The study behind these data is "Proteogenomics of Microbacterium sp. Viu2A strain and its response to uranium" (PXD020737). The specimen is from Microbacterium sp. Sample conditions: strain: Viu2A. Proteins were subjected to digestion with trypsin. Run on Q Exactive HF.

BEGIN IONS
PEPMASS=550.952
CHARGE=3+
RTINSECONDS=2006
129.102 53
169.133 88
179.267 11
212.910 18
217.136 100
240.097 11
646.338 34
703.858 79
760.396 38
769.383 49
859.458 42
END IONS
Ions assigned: {"a2": 217.136, "y11++": 646.338, "y12++": 703.858, "y13++": 769.383}
Call: IMDSAGRVEKFNQR [tentative]
Observed mass: 1649.834 Da